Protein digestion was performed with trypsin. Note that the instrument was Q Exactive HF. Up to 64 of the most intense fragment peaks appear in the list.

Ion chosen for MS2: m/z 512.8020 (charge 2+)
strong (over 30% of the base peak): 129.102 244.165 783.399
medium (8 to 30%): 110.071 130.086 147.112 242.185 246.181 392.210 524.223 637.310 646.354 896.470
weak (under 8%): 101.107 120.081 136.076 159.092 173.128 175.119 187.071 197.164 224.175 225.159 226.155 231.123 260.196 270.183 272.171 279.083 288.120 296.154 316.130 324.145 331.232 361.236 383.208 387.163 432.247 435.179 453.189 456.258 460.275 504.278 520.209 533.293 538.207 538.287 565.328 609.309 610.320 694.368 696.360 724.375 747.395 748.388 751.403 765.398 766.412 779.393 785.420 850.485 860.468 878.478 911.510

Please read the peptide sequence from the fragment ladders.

Precursor record: m/z 512.8020 | charge 2+ | neutral mass 1023.589 Da.

The y series goes from the C-terminus, and its starting value is water plus a proton (19.018):
y1 147.112: +128.094 = K
y2 260.196: +113.084 = L/I
y3 331.232: +71.036 = A
y4 460.275: +129.043 = E
y5 646.354: +186.079 = W
y7 911.510: +265.156 = a gap (could be H + K, in either order)
Gap from the last y ion to MH+: 113.09 = L/I

In the b series, reading runs from the N-terminus and begins at a proton (1.007):
b2 242.185: +241.178 = a gap (could be K + L/I, in either order)
b4 565.328: +323.143 = a gap (could be H + W, in either order)
b5 694.368: +129.040 = E
b6 765.398: +71.030 = A
b7 878.478: +113.080 = L/I
From the last b ion to the whole peptide (MH+, less water): 128.11 = K

b 242.185 plus y 911.510 differs from the neutral mass plus two protons by 128.09 = K
b 242.185 plus y 646.354 differs from the neutral mass plus two protons by 137.07 = H

So the match is LKHWEAIK, and its mass works out to 1023.587 Da. Note that the steps do not separate L from I.

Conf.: confident
Marked peaks:
y1 +K	147.112
y2 +I	260.196
y3 +A	331.232
y4 +E	460.275
y5 +W	646.354
y6++ +H	392.210
y7 +K	911.510
y7++	456.258
b2 +LK	242.185
b4 +HW	565.328
b5 +E	694.368
b6 +A	765.398
b6++	383.208
b7 +I	878.478
y1-H2O	129.102
y1-NH3	130.086
b2-H2O	224.175
b2-NH3	225.159
b3-H2O	361.236
b6-H2O	747.395
b6-NH3	748.388
b7-H2O	860.468
a7	850.485
parent-NH3++	504.278
internal WEA	387.163
internal HWE-H2O	435.179
internal HWE	453.189
internal HWEA	524.223
imm(K)	101.107
imm(H)	110.071
imm(W)	159.092
Likely also present: KLSYTGEVK (2+), giving y2 246.181, y4 432.247, y5 533.293, b7 779.393, y8 896.470